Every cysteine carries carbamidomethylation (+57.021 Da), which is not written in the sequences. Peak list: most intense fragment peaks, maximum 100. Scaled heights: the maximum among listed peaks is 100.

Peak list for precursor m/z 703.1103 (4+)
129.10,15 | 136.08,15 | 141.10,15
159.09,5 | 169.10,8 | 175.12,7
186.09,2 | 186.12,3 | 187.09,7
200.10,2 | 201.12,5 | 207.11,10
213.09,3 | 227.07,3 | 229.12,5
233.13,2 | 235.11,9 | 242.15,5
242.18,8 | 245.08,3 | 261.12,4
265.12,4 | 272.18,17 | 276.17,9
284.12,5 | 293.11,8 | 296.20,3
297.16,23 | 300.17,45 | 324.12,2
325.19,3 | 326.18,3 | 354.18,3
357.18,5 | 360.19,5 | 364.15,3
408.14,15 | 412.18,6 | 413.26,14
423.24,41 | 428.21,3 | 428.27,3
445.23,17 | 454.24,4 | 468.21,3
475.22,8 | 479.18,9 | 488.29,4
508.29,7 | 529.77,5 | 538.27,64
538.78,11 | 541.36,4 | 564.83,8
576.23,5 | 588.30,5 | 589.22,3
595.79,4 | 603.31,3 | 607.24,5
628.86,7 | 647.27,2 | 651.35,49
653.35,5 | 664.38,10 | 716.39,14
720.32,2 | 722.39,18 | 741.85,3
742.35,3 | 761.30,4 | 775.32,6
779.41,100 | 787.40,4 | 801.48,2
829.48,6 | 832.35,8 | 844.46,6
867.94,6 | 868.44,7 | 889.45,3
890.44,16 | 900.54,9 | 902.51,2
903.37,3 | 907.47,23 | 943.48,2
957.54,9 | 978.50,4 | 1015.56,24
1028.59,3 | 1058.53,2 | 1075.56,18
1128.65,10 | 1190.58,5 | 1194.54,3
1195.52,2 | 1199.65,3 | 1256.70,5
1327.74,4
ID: LWLKPYVDLQAYEDPAQGALDFTR
P(correct): 99%
Elemental formula: C131H193N31O38 | Calculated monoisotopic mass: 2808.4123 Da | Precursor mass error: -0.1 ppm | Protein: Ephrin type-A receptor 1 (EPHA1, P21709) | Position in protein: 594-617 | Order taken from the database: L1-W2, P5-V7, Y12-E13
Marked peaks: 136.08 immonium Y; 141.10 int. PA-CO; 159.09 immonium W; 169.10 int. PA; 175.12 y1; 186.09 int. QG; 200.10 int. QA; 201.12 int. DL-CO; 207.11 int. AY-CO; 213.09 int. DP; 227.07 int. ED-H2O; 229.12 int. DL; 235.11 int. AY; 242.15 int. LQ; 242.18 int. LK; 245.08 int. ED; 261.12 y4-NH3²⁺; 265.12 int. YE-CO; 272.18 a2; 276.17 y2; 284.12 int. DPA; 293.11 int. YE; 297.16 int. PAQ; 300.17 b2; 326.18 y5²⁺; 354.18 int. PAQG; 357.18 int. DLQ; 360.19 int. PYV; 364.15 int. AYE; 408.14 int. YED; 412.18 int. DPAQ; 413.26 b3; 423.24 y3; 428.21 int. DLQA; 428.27 int. WLK; 445.23 y8-H2O²⁺; 454.24 y8²⁺; 475.22 int. PYVD; 479.18 int. AYED; 488.29 int. KPYV; 508.29 b8²⁺; 529.77 y10-NH3²⁺; 538.27 y4; 541.36 b4; 564.83 b9²⁺; 588.30 int. PYVDL; 595.79 y11²⁺; 628.86 b10²⁺; 651.35 y5; 664.38 b11²⁺; 722.39 y6; 741.85 y13²⁺; 742.35 y13²⁺ iso1; 779.41 y7; 867.94 b14²⁺; 868.44 b14²⁺ iso1; 889.45 y8-H2O; 890.44 y8-NH3; 900.54 b7; 907.47 y8; 943.48 b16-NH3²⁺; 978.50 y9; 1015.56 b8; 1058.53 y10-NH3; 1075.56 y10; 1128.65 b9; 1190.58 y11; 1256.70 b10; 1327.74 b11

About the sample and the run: Sampled organism(s): Homo sapiens. The proteins had been digested by trypsin. Fragment ions were generated by HCD.